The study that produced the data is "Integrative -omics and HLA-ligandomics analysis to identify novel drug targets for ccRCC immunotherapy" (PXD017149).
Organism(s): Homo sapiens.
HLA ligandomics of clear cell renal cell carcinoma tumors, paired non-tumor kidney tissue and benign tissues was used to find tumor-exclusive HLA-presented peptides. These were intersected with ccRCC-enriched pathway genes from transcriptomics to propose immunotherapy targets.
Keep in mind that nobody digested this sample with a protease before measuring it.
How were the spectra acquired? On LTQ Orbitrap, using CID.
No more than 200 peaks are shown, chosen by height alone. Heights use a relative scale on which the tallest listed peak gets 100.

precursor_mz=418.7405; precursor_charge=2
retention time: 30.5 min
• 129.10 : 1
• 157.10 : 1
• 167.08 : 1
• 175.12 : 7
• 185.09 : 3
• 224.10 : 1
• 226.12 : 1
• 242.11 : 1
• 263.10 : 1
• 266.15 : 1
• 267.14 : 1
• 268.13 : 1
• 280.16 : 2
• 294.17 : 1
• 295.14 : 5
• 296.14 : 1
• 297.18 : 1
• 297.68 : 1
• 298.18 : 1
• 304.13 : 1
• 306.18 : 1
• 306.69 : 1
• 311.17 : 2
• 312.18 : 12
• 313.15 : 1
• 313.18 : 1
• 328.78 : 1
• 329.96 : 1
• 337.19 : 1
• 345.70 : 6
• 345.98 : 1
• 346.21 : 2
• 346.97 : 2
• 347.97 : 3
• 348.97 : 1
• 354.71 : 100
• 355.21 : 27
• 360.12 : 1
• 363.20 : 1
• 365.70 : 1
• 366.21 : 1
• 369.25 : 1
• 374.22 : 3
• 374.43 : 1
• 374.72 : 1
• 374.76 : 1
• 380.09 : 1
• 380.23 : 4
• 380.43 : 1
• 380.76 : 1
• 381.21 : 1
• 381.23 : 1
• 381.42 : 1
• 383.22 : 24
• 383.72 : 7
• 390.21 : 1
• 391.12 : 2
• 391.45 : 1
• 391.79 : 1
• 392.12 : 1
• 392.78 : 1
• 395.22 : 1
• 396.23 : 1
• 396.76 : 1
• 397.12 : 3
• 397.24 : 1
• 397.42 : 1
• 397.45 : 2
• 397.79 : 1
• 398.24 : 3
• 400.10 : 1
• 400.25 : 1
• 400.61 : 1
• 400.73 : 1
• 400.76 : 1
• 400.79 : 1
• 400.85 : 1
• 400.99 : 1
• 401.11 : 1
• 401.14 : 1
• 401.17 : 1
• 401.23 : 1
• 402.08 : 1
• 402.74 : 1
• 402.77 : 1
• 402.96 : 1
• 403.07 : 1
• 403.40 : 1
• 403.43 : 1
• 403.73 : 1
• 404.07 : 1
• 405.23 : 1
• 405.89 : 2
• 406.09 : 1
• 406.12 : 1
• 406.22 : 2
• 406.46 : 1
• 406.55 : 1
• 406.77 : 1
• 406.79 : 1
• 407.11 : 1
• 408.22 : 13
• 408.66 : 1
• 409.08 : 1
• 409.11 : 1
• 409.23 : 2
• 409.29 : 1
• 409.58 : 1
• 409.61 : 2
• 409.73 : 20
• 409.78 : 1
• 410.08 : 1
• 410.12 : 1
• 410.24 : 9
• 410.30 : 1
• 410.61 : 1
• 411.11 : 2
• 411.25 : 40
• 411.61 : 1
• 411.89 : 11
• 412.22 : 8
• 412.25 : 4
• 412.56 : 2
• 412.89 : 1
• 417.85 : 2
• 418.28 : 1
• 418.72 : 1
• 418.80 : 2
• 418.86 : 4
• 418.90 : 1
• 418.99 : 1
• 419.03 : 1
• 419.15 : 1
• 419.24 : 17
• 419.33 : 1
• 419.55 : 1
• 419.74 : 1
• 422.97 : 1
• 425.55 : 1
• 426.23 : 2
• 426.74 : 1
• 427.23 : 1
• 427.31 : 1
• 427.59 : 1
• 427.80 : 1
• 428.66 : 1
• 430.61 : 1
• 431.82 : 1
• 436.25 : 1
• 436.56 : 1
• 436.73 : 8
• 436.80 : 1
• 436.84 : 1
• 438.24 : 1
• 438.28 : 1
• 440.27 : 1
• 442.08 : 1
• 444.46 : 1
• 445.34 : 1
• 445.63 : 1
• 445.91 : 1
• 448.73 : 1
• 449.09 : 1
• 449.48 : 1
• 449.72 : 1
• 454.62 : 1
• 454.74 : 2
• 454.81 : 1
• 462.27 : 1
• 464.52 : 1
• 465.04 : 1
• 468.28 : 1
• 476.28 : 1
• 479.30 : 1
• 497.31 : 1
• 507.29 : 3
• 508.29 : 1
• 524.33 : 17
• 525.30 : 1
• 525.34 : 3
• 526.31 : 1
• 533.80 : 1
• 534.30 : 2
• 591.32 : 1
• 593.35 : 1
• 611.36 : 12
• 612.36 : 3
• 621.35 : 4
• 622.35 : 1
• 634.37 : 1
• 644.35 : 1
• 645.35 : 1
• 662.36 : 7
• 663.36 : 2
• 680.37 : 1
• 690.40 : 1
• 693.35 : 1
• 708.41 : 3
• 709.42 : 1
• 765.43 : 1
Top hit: AGPSIVHR
Probability: 0.99
Not ruled out: n/a
PTMs: none | Molecular formula: C36H61N13O10 | Mass error: +0.0 ppm | Bonds covered: 7 of 7 | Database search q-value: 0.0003 | Residues the ladder does not order: none
Assigned peaks:
354.71 y6²⁺
411.25 y3
355.21 y6²⁺ iso1
383.22 y7²⁺
409.73 precursor-H2O²⁺
524.33 y4
408.22 b5-H2O
611.36 y5
312.18 y2
175.12 y1
383.72 y7²⁺ iso1
662.36 b7
345.70 y6-H2O²⁺
295.14 b4-H2O
708.41 y6
507.29 b6-H2O
374.22 y7-H2O²⁺
525.34 y4 iso1
612.36 y5 iso1
398.24 a5
185.09 int PS
426.23 b5
663.36 b7 iso1
280.16 int PSI-H2O
346.21 y6-H2O²⁺ iso1
534.30 int PSIVH
593.35 y5-H2O
167.08 int PS-H2O
313.15 b4
224.10 int GPS-H2O
157.10 int PS-CO
297.18 y5-H2O²⁺
709.42 y6 iso1
644.35 b7-H2O
374.72 y7-H2O²⁺ iso1
294.17 y2-H2O
306.18 y5²⁺
298.18 int PSI
525.30 b6
313.18 y2 iso1
226.12 b3
634.37 a7
508.29 b6-H2O iso1
427.23 b5 iso1
690.40 y6-H2O
497.31 a6
242.11 int GPS
397.24 int PSIV
296.14 b4-H2O iso1
526.31 b6 iso1
297.68 y5-H2O²⁺ iso1
645.35 b7-H2O iso1
765.43 y7
306.69 y5²⁺ iso1